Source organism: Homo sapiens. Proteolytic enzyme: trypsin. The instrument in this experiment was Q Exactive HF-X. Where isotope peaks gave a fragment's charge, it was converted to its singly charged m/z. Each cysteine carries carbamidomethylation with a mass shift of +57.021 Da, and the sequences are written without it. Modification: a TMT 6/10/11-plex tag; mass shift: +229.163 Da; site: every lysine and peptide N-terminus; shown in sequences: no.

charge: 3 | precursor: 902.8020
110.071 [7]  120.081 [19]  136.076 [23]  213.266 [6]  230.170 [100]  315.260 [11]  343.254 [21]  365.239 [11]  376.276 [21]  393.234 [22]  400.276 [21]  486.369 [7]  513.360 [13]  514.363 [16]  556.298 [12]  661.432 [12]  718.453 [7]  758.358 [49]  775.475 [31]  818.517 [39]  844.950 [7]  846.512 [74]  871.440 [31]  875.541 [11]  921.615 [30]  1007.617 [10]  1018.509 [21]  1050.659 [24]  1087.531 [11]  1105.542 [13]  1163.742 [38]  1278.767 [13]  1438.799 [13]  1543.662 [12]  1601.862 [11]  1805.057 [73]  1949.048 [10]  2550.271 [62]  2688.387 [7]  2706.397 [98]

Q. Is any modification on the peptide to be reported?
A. No reportable modification.

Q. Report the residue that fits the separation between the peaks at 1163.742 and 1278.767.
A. Delta = 115.025; match: aspartate (D) (residue mass 115.027).

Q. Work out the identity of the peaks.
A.
120.081  imm(F)
136.076  imm(Y)
230.170  intact tag
365.239  a1
376.276  y1
393.234  b1
556.298  b2
758.358  b4
844.950  y10^2
871.440  b5
921.615  y4
1018.509  b6
1050.659  y5
1087.531  b7-H2O
1105.542  b7
1163.742  y6
1278.767  y7
1438.799  y8
1543.662  b10
1601.862  y9
1949.048  y12
2706.397  prec

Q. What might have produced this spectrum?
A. YYSDLFSYCDIESTKK - near certain